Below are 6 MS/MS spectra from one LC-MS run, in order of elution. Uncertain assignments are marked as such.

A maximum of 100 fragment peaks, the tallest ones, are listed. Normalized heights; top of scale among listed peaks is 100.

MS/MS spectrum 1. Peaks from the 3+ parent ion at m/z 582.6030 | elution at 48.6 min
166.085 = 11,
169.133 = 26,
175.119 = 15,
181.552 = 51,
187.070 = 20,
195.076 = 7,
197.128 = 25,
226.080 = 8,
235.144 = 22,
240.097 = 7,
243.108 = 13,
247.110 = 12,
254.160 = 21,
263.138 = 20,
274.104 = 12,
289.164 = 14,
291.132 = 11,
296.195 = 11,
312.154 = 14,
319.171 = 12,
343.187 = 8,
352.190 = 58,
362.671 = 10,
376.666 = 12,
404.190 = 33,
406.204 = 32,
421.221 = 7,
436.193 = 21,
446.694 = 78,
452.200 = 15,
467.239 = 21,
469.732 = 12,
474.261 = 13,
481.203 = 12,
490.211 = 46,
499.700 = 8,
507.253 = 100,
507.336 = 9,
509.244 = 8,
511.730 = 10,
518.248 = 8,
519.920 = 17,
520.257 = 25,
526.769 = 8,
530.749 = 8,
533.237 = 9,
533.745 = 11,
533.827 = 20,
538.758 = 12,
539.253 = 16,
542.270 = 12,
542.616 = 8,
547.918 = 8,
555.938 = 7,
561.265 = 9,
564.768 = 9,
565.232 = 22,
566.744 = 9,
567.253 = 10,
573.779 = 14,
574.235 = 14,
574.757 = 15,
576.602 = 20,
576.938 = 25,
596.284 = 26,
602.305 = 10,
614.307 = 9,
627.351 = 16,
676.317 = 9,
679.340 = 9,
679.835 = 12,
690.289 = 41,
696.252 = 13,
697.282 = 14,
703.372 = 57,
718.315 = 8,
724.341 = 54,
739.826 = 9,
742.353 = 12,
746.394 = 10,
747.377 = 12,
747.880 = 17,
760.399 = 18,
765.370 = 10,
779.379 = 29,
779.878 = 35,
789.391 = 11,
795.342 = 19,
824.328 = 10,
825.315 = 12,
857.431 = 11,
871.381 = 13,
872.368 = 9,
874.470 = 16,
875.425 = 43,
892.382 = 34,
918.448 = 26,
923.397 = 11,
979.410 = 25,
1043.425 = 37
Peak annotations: 175.119 y1 | 319.171 y3 | 406.204 y4 | 507.253 y5 | 703.372 y7 | 352.190 y7++ | 760.399 y8 | 875.425 y9 | 511.730 y10++ | 795.342 y14++ | 467.239 b3 | 596.284 b4 | 724.341 b5 | 362.671 b5++ | 871.381 b6 | 436.193 b6++ | 1043.425 b8 | 343.187 y7-H2O++ | 567.253 y11-NH3++ | 561.265 precursor-CH4SO+++ | 576.602 precursor-H2O+++ | 576.938 precursor-H2O+++ M+1
Best match: RFYEQM[+15.9949]N[+0.9840]GPVTSGSR
How sure: secure, 99%
Modified residues: oxidation on M6 and deamidation on N7; Calculated mass: 1744.7839 Da

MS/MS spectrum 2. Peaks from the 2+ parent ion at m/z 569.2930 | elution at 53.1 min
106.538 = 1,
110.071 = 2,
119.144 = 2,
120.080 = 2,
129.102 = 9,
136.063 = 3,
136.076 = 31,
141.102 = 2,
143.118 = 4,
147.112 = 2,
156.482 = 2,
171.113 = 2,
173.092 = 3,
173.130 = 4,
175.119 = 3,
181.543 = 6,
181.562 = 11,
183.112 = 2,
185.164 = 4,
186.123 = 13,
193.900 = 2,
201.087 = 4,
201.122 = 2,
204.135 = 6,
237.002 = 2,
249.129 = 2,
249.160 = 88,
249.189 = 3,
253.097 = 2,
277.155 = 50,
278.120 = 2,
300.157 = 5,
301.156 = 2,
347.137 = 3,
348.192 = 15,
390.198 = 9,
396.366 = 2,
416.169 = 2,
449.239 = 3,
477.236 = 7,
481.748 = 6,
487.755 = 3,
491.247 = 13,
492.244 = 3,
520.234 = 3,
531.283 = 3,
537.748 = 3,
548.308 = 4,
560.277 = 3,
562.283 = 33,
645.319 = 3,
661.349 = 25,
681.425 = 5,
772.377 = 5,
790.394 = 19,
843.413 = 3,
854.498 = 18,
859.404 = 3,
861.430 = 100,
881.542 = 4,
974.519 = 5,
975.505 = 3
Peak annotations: 147.112 y1 | 390.198 y3 | 491.247 y4 | 562.283 y5 | 661.349 y6 | 790.394 y7 | 861.430 y8 | 974.519 y9 | 277.155 b2 | 348.192 b3 | 477.236 b4 | 129.102 y1-H2O | 772.377 y7-H2O | 843.413 y8-H2O | 249.160 a2 | 449.239 a4 | 143.118 VA-CO internal | 171.113 VA internal | 173.092 AT internal | 201.087 AE internal | 300.157 AEV internal | 136.076 immonium Y
Best match: YLAEVATGE[+57.0215]K
How sure: uncertain, 55%
Competing matches: YLAEVATGEK[+57.0215] [outside chance, 15%]
Too few site-determining ions to place the modification firmly.

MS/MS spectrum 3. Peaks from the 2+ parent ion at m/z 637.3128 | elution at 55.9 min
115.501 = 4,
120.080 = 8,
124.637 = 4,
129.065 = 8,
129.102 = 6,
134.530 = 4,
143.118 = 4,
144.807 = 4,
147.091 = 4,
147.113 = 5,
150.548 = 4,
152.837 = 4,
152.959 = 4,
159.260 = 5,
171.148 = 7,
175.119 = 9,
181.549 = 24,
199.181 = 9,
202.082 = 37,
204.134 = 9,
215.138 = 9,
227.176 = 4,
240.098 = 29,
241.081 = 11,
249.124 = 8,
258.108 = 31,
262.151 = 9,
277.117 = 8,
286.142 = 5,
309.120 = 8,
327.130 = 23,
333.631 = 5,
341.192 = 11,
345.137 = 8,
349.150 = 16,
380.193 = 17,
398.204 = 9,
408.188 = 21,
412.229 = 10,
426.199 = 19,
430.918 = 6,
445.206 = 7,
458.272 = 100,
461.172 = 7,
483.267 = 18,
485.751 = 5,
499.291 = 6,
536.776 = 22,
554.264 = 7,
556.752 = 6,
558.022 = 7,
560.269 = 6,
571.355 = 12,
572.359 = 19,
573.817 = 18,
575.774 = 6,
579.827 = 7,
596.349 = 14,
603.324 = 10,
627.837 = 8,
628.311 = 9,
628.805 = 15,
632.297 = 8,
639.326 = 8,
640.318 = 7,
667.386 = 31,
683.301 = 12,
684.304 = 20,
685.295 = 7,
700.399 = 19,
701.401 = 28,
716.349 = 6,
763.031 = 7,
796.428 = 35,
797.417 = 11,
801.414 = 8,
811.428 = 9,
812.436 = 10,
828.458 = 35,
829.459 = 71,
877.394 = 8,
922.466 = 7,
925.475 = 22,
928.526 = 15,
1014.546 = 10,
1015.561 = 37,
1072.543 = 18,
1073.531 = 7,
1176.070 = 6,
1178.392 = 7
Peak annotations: 147.113 y1 | 341.192 y2 | 412.229 y3 | 483.267 y4 | 596.349 y5 | 667.386 y6 | 796.428 y7 | 925.475 y8 | 1072.543 y9 | 536.776 y9++ | 202.082 b2 | 349.150 b3 | 129.102 y1-H2O | 628.311 precursor-H2O++ | 120.080 immonium F
Best match: SNFEEALAAH[+57.0215]K
How sure: favoured, 75%

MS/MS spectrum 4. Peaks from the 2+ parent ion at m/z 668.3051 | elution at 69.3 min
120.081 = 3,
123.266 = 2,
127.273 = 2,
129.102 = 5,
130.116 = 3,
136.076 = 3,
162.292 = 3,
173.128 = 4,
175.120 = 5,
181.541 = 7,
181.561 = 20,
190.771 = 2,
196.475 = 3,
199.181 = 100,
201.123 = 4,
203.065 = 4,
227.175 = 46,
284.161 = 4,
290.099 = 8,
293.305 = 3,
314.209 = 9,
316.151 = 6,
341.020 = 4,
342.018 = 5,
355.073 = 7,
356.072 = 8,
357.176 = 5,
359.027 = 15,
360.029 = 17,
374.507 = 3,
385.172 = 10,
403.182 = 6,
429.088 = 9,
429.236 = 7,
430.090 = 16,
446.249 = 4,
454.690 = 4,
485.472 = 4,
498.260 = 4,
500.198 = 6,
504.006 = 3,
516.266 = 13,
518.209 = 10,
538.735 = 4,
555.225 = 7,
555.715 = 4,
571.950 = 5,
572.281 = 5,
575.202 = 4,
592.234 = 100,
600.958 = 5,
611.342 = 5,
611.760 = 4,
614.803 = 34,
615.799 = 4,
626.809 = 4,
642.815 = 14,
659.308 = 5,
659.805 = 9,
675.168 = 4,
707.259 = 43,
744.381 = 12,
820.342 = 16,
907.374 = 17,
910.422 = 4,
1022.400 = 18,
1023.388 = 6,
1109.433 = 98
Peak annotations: 175.120 y1 | 592.234 y4 | 707.259 y5 | 820.342 y6 | 907.374 y7 | 1022.400 y8 | 1109.433 y9 | 555.225 y9++ | 611.760 y10++ | 227.175 b2 | 314.209 b3 | 429.236 b4 | 516.266 b5 | 744.381 b7 | 575.202 y4-NH3 | 498.260 b5-H2O | 611.342 b6-H2O | 199.181 a2 | 659.308 precursor-H2O++ | 173.128 IS-CO internal | 201.123 IS internal | 203.065 SD internal | 290.099 SDS internal | 316.151 ISD internal | 403.182 ISDS internal
Best match: LISDSLDPC[+57.0215]C[+57.0215]R
How sure: secure, 99%
Modified residues: carbamidomethylation on C9 and carbamidomethylation on C10; Calculated mass: 1334.5959 Da

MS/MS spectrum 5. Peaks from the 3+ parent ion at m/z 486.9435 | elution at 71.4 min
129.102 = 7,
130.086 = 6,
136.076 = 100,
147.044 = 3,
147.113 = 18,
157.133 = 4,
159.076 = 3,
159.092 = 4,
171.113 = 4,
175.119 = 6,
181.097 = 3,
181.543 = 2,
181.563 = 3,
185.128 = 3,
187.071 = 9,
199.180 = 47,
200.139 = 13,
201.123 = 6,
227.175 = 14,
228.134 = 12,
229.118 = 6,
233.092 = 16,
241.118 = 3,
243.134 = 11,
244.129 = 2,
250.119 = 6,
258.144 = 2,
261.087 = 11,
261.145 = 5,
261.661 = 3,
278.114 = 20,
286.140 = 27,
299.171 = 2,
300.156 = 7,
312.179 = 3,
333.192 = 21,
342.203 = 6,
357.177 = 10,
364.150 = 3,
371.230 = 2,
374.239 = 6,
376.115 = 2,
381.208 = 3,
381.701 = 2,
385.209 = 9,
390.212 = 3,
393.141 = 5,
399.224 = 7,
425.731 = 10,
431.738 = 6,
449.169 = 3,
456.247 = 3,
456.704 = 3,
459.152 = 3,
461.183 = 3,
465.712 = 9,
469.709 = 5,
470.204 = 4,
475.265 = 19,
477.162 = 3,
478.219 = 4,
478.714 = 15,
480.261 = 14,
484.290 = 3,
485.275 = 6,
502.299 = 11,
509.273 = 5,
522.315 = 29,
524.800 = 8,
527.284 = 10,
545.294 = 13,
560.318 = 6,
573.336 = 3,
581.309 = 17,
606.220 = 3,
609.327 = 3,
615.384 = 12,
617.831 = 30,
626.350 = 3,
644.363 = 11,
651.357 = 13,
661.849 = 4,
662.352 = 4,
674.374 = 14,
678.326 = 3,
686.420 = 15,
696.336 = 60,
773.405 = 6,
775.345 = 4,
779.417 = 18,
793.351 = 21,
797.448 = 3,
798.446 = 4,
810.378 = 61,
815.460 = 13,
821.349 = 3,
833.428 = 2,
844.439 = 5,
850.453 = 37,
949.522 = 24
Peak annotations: 147.113 y1 | 374.239 y3 | 502.299 y4 | 615.384 y5 | 686.420 y6 | 815.460 y7 | 244.129 b2 | 545.294 b5 | 644.363 b6 | 773.405 b7 | 844.439 b8 | 129.102 y1-H2O | 130.086 y1-NH3 | 484.290 y4-H2O | 485.275 y4-NH3 | 797.448 y7-H2O | 527.284 b5-H2O | 626.350 b6-H2O | 798.446 y7-H2O M+1
Best match: KDLSTVEALQNLK
How sure: probable, 90%
Modified residues: none; Calculated mass: 1457.8090 Da

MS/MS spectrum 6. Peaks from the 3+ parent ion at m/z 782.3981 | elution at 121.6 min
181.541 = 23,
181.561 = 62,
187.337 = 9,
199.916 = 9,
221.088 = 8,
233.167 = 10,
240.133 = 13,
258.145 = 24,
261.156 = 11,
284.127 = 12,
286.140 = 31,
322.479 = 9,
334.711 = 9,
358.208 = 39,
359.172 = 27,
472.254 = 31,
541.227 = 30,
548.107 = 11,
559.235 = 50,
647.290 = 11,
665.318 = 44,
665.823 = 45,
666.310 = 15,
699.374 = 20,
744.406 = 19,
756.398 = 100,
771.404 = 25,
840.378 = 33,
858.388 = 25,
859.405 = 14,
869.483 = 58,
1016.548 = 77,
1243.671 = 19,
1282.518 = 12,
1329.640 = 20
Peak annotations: 261.156 y2 | 358.208 y3 | 472.254 y4 | 699.374 y6 | 756.398 y7 | 869.483 y8 | 1016.548 y9 | 1243.671 y11 | 744.406 y13++ | 286.140 b2 | 559.235 b5 | 858.388 b8 | 1329.640 b12 | 541.227 b5-H2O | 840.378 b8-H2O | 258.145 a2 | 359.172 PFN internal
Best match: [+57.0215]-VEGSEPTTPFNLFIGNLNPNK
How sure: uncertain, 45%
Competing matches: VE[+57.0215]GSEPTTPFNLFIGNLNPNK [outside chance, 20%]; VEGSE[+57.0215]PTTPFNLFIGNLNPNK [outside chance, 5%]
Too few site-determining ions to place the modification firmly.

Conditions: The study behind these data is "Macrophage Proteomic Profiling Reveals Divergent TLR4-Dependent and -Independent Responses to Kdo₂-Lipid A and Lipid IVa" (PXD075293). Organism of origin: Mus musculus. Immortalized mouse bone-marrow-derived macrophages were stimulated with hexa-acylated Kdo2-lipid A or tetra-acylated lipid IVa extracellularly, by transfection, or by Pam3CSK4 priming followed by transfection (non-canonical inflammasome stimulation), and profiled by label-free proteomics. These runs are a pilot comparing acyloxyacyl hydrolase (AOAH) knockout and wild-type macrophages under double stimulation with Kdo2-lipid A. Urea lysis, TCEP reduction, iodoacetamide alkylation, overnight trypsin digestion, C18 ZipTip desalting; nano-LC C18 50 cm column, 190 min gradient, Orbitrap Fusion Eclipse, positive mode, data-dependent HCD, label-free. The sample: strain: immortalized bone-marrow-derived macrophages (iBMDM); material: cells; genotype: wild type; treatment: Pam3CSK4 priming then transfected Kdo2-lipid A (double stimulation); time: 6 h priming then 24 h transfection. Protein digestion was performed with trypsin. Fragmentation used: HCD.